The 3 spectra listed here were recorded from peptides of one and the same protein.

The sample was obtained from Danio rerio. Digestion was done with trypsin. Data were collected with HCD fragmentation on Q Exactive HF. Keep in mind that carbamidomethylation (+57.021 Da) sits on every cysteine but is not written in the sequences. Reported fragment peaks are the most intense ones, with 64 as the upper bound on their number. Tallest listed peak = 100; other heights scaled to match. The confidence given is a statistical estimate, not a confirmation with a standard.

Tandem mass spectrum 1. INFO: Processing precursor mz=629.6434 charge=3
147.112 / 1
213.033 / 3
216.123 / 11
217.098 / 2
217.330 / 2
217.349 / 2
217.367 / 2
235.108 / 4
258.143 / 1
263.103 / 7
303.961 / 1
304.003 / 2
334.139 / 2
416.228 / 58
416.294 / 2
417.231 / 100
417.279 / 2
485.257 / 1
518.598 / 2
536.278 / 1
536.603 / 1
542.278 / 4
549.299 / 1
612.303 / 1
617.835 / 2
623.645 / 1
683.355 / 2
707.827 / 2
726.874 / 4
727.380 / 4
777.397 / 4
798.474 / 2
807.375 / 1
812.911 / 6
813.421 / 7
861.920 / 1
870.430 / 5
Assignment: FDATSMHARPDIAAQQK
Estimated probability: 99%
Could also be: none
Fragment matches: 147.112 y1, 235.108 a2, 258.143 y2-NH3, 263.103 b2, 334.139 b3, 518.598 y14+++, 542.278 y15+++, 549.299 y10++, 617.835 y11++, 623.645 parent-H2O+++, 683.355 y12++, 726.874 y13++, 727.380 y13++ isotope, 777.397 y14++, 812.911 y15++, 870.430 y16++

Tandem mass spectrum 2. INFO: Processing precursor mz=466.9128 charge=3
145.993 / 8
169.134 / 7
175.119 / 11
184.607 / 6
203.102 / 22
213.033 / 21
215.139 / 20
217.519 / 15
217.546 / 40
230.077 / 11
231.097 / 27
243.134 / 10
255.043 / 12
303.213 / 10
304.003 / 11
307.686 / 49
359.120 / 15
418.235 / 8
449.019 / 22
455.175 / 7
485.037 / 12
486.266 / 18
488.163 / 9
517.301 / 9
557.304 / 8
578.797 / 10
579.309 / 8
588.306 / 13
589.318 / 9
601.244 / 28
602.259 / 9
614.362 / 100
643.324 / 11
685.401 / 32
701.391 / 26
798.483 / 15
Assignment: IEDNELAPVDRK
Estimated probability: 99%
Could also be: none
Fragment matches: 215.139 a2, 230.077 internal-DN, 243.134 b2, 303.213 y2, 307.686 y5++, 359.120 internal-EDN, 418.235 y3, 455.175 b4-NH3, 488.163 internal-EDNE, 517.301 y4, 578.797 y10++, 601.244 b5, 614.362 y5, 643.324 y11++, 685.401 y6, 798.483 y7

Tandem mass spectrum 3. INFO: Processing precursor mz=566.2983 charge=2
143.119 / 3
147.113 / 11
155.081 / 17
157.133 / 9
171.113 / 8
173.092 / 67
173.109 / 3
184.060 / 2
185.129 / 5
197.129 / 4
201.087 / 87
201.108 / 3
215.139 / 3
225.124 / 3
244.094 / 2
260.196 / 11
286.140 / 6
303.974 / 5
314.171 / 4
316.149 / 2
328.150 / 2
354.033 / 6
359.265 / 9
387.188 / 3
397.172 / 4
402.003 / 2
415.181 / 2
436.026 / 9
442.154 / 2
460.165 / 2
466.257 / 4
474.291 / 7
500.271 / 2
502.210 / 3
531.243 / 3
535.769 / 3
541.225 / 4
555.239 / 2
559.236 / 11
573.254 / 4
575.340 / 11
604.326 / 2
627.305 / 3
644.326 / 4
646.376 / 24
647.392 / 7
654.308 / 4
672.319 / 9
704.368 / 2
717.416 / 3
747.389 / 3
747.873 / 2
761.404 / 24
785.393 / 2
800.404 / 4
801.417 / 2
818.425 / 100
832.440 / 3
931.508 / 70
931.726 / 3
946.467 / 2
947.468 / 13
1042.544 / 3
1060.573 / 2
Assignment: AELGDATDVIK
Estimated probability: 99%
Could also be: none
Fragment matches: 143.119 internal-LG-CO, 147.113 y1, 171.113 internal-LG, 173.092 a2, 201.087 b2, 244.094 internal-GDA, 260.196 y2, 286.140 internal-LGD, 314.171 b3, 316.149 internal-TDV, 359.265 y3, 387.188 internal-ATDV, 415.181 internal-ELGD, 466.257 y9++, 474.291 y4, 575.340 y5, 646.376 y6, 761.404 y7, 818.425 y8, 931.508 y9, 1042.544 y10-H2O

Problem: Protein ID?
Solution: Villin-1 (vil1, F1QVU3).

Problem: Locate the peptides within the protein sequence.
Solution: FDATSMHARPDIAAQQK (377-393), IEDNELAPVDRK (407-418), AELGDATDVIK (732-742).

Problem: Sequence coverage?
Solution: Coverage: 40 of 834 residues, 5%.